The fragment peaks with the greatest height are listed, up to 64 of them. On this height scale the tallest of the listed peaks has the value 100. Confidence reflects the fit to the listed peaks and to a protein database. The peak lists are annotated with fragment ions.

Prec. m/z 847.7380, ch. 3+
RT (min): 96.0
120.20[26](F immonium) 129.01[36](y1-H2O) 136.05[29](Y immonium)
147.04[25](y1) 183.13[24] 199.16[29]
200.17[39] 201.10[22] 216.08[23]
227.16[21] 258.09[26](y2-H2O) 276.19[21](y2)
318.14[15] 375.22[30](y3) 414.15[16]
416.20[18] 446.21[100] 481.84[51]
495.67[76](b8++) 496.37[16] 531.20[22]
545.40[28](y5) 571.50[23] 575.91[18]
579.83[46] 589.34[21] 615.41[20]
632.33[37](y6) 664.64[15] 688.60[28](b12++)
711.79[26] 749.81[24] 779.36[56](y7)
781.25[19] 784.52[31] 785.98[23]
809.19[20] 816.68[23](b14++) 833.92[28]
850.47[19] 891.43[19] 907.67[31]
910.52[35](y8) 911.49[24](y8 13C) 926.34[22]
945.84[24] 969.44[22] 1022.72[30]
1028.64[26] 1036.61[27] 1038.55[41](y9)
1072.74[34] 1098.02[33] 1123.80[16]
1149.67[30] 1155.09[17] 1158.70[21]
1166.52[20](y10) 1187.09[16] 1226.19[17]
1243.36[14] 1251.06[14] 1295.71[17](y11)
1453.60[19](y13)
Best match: (ac)-AM(ox)TYHLDVVSAEQQMFSGLVEK (prob. 0.98)
Molecular formula: C111H173N27O37S2
Share of listed intensity explained: 34%
Precursor neutral mass: 2540.192 Da
Residues the ladder does not order: A1-V8, S10-A11, G18-L19

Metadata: Peptides were generated by digestion with trypsin. MS instrument: Orbitrap Fusion | fragmentation: HCD. Low-resolution MS/MS; allow 0.5 m/z on fragment masses.